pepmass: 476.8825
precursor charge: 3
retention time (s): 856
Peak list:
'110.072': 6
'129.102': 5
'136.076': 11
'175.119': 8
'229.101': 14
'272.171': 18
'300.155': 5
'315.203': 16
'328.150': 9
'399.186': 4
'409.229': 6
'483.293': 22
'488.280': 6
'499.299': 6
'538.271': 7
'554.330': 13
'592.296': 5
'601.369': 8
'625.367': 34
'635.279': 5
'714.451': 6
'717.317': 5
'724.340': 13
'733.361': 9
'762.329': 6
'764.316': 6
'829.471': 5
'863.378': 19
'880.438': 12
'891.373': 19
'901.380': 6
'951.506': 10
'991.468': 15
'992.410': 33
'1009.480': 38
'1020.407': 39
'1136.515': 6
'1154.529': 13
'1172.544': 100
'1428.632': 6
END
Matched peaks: immonium H = 110.07; immonium Y = 136.08; y1 = 175.12; a2 = 229.10; y2 = 272.17; y3 = 409.23; y4 = 538.27; y6 = 724.34; b6 = 762.33; y7 = 880.44; b7 = 891.37; y8-H2O = 991.47; a8 = 992.41; y8 = 1009.48; b8 = 1020.41; y9-H2O = 1154.53; y9 = 1172.54; parent = 1428.63
Hits:
1. C[Pyro-carbamidomethyl]LYERGEEHPR - 0.75
Observed mass: 1427.626 Da

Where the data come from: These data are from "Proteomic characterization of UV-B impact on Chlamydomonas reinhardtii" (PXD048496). Organism of origin: Chlamydomonas reinhardtii. The study examines how UV-B exposure changes the proteome of the green alga Chlamydomonas reinhardtii, with attention to photoprotection and light-harvesting complex proteins. Cells were exposed to UV-B or kept under a UV-B-blocking filter, both under dim white light, for 16 h, in three biological replicates each. Cleavage enzyme: trypsin. The spectra were recorded on Q Exactive HF.